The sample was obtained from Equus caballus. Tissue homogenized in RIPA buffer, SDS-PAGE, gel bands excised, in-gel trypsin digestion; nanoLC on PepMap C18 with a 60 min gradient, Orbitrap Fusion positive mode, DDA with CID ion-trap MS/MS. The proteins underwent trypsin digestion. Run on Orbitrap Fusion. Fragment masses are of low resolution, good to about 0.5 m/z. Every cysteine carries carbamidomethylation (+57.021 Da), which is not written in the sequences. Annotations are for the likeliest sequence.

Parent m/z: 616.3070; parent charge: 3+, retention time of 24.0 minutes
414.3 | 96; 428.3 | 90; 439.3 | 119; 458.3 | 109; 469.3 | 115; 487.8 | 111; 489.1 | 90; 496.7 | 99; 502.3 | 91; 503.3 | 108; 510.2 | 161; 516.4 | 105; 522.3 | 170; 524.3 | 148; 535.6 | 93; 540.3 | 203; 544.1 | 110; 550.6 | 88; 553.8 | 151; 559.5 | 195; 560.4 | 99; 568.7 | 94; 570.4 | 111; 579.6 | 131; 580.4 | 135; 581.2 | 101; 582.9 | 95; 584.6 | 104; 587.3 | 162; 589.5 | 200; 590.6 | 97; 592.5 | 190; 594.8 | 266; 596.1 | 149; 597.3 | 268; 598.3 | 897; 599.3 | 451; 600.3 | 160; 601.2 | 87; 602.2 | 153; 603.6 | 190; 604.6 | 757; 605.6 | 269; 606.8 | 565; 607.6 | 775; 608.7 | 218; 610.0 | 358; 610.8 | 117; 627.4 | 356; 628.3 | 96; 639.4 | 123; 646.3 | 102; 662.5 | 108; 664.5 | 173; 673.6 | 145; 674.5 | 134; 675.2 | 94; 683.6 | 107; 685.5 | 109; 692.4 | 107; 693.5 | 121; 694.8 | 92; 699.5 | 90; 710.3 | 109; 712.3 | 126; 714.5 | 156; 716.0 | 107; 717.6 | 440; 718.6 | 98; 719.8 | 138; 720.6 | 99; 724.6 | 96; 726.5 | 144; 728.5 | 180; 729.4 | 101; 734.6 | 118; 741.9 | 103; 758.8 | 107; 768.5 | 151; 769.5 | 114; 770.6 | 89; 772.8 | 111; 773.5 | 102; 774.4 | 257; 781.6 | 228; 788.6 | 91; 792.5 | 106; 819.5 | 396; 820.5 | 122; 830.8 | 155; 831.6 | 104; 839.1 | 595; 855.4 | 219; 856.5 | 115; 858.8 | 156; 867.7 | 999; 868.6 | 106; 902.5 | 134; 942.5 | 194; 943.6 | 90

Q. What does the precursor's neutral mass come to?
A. M = (m/z − 1.00728) × 3 = 1845.899 Da.

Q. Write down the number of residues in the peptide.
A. The peptide has 16 residues.

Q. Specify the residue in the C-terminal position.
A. Lysine, symbol K.

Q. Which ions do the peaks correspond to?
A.
- y4+, 524.3
- y5+ +D, 639.4
- y6+ +E, 768.5
- y7+ +S, 855.4
- y8+ +S, 942.5
- y10++ +KL, 592.5
- y12++ +SY, 717.6
- y13++ +Q, 781.6
- y14++ +D, 839.1
- y15++ +G, 867.7
- b4+, 414.3
- b11++, 604.6
- b12++ +D, 662.5
- y7+ M+1, 856.5
- y8+ M+1, 943.6

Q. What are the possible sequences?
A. LGDQSYKLSSEDYTLK, 99%

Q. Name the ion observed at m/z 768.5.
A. m/z 768.5 is identified as y6+, representing the last 6 residues (EDYTLK), charge 1+.

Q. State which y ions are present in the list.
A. y4, y5, y6, y7, y8, y10, y12, y13, y14 and y15.

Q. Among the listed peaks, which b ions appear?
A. b4, b11 and b12.

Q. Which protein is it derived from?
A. Cathepsin D (CTSD, A0A9L0TJA6), residues 344 to 359.